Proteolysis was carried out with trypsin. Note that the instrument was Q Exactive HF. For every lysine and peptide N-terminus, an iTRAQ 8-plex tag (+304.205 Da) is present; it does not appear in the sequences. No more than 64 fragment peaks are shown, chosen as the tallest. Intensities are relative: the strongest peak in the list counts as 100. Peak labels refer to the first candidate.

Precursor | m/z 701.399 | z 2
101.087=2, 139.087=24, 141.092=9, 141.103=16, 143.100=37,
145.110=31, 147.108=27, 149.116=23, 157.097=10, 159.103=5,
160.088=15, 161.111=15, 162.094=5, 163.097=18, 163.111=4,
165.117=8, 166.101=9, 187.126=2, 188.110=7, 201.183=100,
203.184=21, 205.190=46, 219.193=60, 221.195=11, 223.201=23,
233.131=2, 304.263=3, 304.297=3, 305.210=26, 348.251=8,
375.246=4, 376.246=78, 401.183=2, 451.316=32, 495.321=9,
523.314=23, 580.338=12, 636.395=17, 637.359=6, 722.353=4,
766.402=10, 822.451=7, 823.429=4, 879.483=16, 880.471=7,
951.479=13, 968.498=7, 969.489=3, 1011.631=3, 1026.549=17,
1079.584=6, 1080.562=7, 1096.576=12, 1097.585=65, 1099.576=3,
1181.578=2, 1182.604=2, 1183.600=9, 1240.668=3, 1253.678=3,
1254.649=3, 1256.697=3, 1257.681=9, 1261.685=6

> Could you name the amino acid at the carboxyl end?
Lysine, symbol K.

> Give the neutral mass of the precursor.
(m/z − 1.00728) × 2 = 1400.783 Da.

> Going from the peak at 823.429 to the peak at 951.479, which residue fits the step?
Taking the difference yields 128.050, in agreement with glutamine (Q), residue mass 128.059.

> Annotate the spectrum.
- 451.32: y1 +K
- 636.40: y3 +GQ
- 822.45: y5 +GE
- 879.48: y6 +G
- 1026.55: y7 +F
- 376.25: b1 +A
- 523.31: b2 +F
- 580.34: b3 +G
- 637.36: b4 +G
- 766.40: b5 +E
- 823.43: b6 +G
- 951.48: b7 +Q
- 348.25: a1
- 495.32: a2
- 305.21: tag ion

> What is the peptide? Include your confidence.
AFGGEGQK
Certainty: high, 99%

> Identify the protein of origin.
NSFL1 cofactor p47 (A0A3Q1GJU4), residues 254 to 261.